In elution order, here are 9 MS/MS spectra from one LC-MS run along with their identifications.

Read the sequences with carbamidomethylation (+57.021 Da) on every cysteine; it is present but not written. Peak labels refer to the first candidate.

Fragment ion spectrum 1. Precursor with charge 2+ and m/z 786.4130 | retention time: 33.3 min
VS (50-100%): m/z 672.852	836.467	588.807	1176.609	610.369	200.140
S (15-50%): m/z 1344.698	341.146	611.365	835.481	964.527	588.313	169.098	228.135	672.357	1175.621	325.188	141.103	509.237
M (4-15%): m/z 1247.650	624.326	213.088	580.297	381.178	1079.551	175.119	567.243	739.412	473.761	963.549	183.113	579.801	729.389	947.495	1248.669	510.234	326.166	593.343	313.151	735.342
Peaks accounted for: 175.119 (y1 +R); 610.369 (y5); 739.412 (y6 +Q(deam)); 836.467 (y7 +P); 964.527 (y8 +Q); 1079.551 (y9 +D); 1176.609 (y10 +P); 588.807 (y10++); 1247.650 (y11 +A); 624.326 (y11++); 1344.698 (y12 +P); 672.852 (y12++); 729.389 (y13++ +L); 228.135 (b2 +NL); 325.188 (b3 +P); 593.343 (y5-NH3); 947.495 (y8-NH3); 579.801 (y10-H2O++); 580.297 (y10-NH3++); 200.140 (a2); 141.103 (internal PA-CO); 169.098 (internal PA); 213.088 (internal PD); 341.146 (internal PDQ); 381.178 (internal PAPD); 509.237 (internal PAPDQ); 567.243 (internal PDQPQ(deam))
What it could be:
1) NLPAPDQPQ(deam)PPLQR (confidence 0.95)
Modified residues: deamidation on Q9
Calculated mass: 1570.8104 Da
Bond coverage: 10 of 13

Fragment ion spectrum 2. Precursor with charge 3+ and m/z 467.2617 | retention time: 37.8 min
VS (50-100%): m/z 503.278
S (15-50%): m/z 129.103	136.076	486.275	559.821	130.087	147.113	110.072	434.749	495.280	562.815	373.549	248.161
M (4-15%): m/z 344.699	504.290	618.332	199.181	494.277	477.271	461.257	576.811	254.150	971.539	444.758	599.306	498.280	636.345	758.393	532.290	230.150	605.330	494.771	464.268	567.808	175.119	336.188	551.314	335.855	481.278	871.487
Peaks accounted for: 147.113 (y1 +K); 248.161 (y2 +T); 599.306 (y5 +STY); 434.749 (y7++ +RL); 503.278 (y8++ +H); 559.821 (y9++ +L); 373.549 (y9+++); 532.290 (b5); 344.699 (b6++ +R); 444.758 (b8++ +LS); 495.280 (b9++ +T); 576.811 (b10++ +Y); 129.103 (y1-H2O); 130.087 (y1-NH3); 230.150 (y2-H2O); 494.277 (y8-H2O++); 494.771 (y8-NH3++); 336.188 (b6-NH3++); 871.487 (b8-NH3); 971.539 (b9-H2O); 486.275 (b9-H2O++); 567.808 (b10-H2O++); 618.332 (b11-H2O++); 254.150 (a3); 461.257 (prec-H2O+++); 110.072 (imm. H); 136.076 (imm. Y)
What it could be:
1) (pyro)-QGILHRLSTYTK (confidence 0.99)
Modified residues: cyclisation to pyroglutamate on the N-terminus
Calculated mass: 1398.7619 Da
Bond coverage: 9 of 11

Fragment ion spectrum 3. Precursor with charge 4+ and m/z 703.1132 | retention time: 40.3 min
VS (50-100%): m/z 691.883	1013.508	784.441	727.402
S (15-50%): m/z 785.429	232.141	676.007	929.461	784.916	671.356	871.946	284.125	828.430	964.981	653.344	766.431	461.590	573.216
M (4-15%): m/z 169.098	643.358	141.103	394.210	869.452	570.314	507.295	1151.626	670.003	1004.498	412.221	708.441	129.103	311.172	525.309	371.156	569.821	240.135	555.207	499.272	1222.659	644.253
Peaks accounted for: 232.141 (y2 +GR); 869.452 (y9); 569.821 (y11++ +IR); 643.358 (y12++ +F); 691.883 (y13++ +P); 461.590 (y13+++); 727.402 (y14++ +A); 784.916 (y15++ +D); 828.430 (y16++ +S); 871.946 (y17++ +S); 929.461 (y18++ +N(deam)); 964.981 (y19++ +A); 1013.508 (y20++ +P); 676.007 (y20+++); 499.272 (b5); 570.314 (b6 +A); 671.356 (b7 +T); 784.441 (b8 +I); 1004.498 (y20-H2O++); 653.344 (b7-H2O); 766.431 (b8-H2O); 141.103 (internal PA-CO); 169.098 (internal PA); 240.135 (internal PAA); 284.125 (internal PAN(deam)); 311.172 (internal PAAA); 371.156 (internal PAN(deam)S); 412.221 (internal PAAAT); 573.216 (internal PAN(deam)SSD)
What it could be:
1) KMPAAATIPAN(deam)SSDAPFIRPGPGTLDGR (confidence 0.99)
Modified residues: deamidation on N11
Calculated mass: 2808.4229 Da
Bond coverage: 15 of 27

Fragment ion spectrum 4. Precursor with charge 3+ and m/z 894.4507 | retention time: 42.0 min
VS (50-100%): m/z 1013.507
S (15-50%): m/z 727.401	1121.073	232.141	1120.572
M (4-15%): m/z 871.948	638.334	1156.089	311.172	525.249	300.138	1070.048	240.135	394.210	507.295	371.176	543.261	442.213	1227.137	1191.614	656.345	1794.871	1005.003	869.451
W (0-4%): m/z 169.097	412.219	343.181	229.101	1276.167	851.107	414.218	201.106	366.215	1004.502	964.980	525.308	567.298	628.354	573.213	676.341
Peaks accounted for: 232.141 (y2 +GR); 869.451 (y9); 727.401 (y14++); 871.948 (y17++ +SSD); 964.980 (y19++ +AN(deam)); 1013.507 (y20++ +P); 1070.048 (y21++ +I); 1120.572 (y22++ +T); 1156.089 (y23++ +A); 1191.614 (y24++ +A); 1227.137 (y25++ +A); 229.101 (b2 +MP); 300.138 (b3 +A); 371.176 (b4 +A); 442.213 (b5 +A); 543.261 (b6 +T); 656.345 (b7 +I); 1004.502 (y20-H2O++); 525.249 (b6-H2O); 638.334 (b7-H2O); 201.106 (a2); 343.181 (a4); 414.218 (a5); 628.354 (a7); 169.097 (internal PA); 240.135 (internal PAA); 311.172 (internal PAAA); 412.219 (internal PAAAT); 525.308 (internal PAAATI); 573.213 (internal PAN(deam)SSD); 1005.003 (y20-H2O++ iso1); 1121.073 (y22++ iso1)
What it could be:
1) MPAAATIPAN(deam)SSDAPFIRPGPGTLDGR (confidence 0.90)
Modified residues: deamidation on N10
Calculated mass: 2680.3279 Da
Bond coverage: 11 of 26

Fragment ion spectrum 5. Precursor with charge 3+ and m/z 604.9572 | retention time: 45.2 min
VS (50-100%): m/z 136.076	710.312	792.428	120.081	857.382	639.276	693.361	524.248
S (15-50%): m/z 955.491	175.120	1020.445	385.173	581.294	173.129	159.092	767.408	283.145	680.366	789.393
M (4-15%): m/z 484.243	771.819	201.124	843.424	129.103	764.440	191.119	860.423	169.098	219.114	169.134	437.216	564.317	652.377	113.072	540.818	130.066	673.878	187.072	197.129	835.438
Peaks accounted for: 175.120 (y1 +R); 437.216 (y3 +FD); 219.114 (y3++); 524.248 (y4 +S); 639.276 (y5 +D); 710.312 (y6 +A); 857.382 (y7 +F); 1020.445 (y8 +Y); 169.134 (internal PV-CO); 187.072 (internal GE); 197.129 (internal PV); 385.173 (internal PTGE); 484.243 (internal PTGEV); 581.294 (internal PVPTGE); 120.081 (imm. F); 136.076 (imm. Y)
What it could be:
1) (ac)-APVPTGEVYFADSFDR (confidence 0.90)
Modified residues: acetylation on the N-terminus
Calculated mass: 1811.8366 Da
Bond coverage: 7 of 15

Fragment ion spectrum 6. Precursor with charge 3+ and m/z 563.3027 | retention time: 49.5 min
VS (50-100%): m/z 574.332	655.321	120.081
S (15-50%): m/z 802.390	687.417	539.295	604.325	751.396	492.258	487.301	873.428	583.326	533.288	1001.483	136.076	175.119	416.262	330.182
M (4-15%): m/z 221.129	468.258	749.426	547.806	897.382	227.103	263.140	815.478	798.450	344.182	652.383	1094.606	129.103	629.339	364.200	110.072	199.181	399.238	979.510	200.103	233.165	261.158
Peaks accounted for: 175.119 (y1 +R); 416.262 (y3 +LQ); 487.301 (y4 +A); 574.332 (y5 +S); 687.417 (y6 +L); 815.478 (y7 +Q); 364.200 (b3 +(ac)-IAH); 492.258 (b4 +Q); 655.321 (b5 +Y); 802.390 (b6 +F); 873.428 (b7 +A); 1001.483 (b8 +Q); 399.238 (y3-NH3); 798.450 (y7-NH3); 200.103 (internal AQ); 110.072 (imm. H); 120.081 (imm. F); 136.076 (imm. Y)
What it could be:
1) (ac)-IAHQYFAQLSALQR (confidence 0.99)
Modified residues: acetylation on the N-terminus
Calculated mass: 1686.8842 Da
Bond coverage: 10 of 13

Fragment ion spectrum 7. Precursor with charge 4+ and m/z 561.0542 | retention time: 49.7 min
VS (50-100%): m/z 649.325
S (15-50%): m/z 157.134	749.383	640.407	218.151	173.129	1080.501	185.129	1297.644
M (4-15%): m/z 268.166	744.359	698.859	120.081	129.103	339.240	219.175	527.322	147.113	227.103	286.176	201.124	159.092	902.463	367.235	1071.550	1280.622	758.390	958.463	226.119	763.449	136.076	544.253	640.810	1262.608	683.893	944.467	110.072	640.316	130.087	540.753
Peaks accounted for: 147.113 (y1 +K); 544.253 (y4 +EMH); 758.390 (y6 +TL); 944.467 (y7 +W); 1262.608 (y10 +NGF); 744.359 (y12++ +PQ); 527.322 (b5); 640.407 (b6 +L); 129.103 (y1-H2O); 130.087 (y1-NH3); 640.316 (y5-NH3); 110.072 (imm. H); 120.081 (imm. F); 159.092 (imm. W)
What it could be:
1) KGEVLLIPQNGFWTLEMHK as its M+1 isotope (confidence 0.90)
Modified residues: none
Calculated mass: 2239.1823 Da
Bond coverage: 8 of 18

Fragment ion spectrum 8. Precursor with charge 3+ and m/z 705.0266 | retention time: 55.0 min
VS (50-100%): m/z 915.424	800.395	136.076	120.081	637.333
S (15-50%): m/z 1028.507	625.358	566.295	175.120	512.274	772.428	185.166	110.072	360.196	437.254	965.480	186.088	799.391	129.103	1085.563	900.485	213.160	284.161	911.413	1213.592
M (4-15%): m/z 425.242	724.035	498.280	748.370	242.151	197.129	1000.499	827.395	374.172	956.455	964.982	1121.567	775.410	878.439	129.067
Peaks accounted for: 175.120 (y1 +R); 437.254 (y3 +YV); 566.295 (y4 +E); 637.333 (y5 +A); 800.395 (y6 +Y); 915.424 (y7 +D); 1028.507 (y8 +L); 1213.592 (y10 +GQ); 284.161 (b3 +SPV); 512.274 (b5 +LD); 625.358 (b6 +L); 772.428 (b7 +F); 900.485 (b8 +Q); 1085.563 (b10 +GQ); 185.166 (internal VL-CO); 186.088 (internal QG); 197.129 (internal PV); 213.160 (internal VL); 242.151 (internal QL); 425.242 (internal PVLD); 120.081 (imm. F); 136.076 (imm. Y)
What it could be:
1) SPVLDLFQGQLDYAEYVR (confidence 0.99)
Modified residues: none
Calculated mass: 2112.0528 Da
Bond coverage: 12 of 17

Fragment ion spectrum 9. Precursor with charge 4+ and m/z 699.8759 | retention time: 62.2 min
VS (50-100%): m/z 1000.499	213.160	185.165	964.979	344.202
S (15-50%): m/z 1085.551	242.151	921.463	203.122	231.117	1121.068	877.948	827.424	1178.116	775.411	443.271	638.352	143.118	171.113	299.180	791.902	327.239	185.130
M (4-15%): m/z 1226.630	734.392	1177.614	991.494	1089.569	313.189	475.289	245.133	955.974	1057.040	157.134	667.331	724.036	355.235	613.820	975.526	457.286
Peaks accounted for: 475.289 (y5); 638.352 (y6 +Y); 775.411 (y7 +H); 975.526 (y9 +TV); 1089.569 (y10 +N); 1226.630 (y11 +H); 613.820 (y11++); 734.392 (y13++ +IQ); 791.902 (y14++ +D); 827.424 (y15++ +A); 877.948 (y16++ +T); 921.463 (y17++ +S); 964.979 (y18++ +S); 1000.499 (y19++ +A); 667.331 (y19+++); 1057.040 (y20++ +L); 1085.551 (y21++ +G); 724.036 (y21+++); 1121.068 (y22++ +A); 1177.614 (y23++ +L); 213.160 (b2 +VL); 344.202 (b3 +M); 443.271 (b4 +V); 955.974 (y18-H2O++); 991.494 (y19-H2O++); 185.165 (a2); 143.118 (internal GL-CO); 157.134 (internal LA-CO); 171.113 (internal GL); 185.130 (internal LA); 203.122 (internal MV-CO); 231.117 (internal MV); 242.151 (internal IQ); 245.133 (internal LM); 313.189 (internal AGLA); 355.235 (internal LAGL); 457.286 (internal LMVL); 1178.116 (y23++ iso1)
What it could be:
1) VLMVLAGLASSTADIQHNTVHYGSALK (confidence 0.99)
Modified residues: none
Calculated mass: 2795.4640 Da
Bond coverage: 19 of 26

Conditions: Sample organism: Homo sapiens. Digestion enzyme: trypsin. Dissociation method: HCD.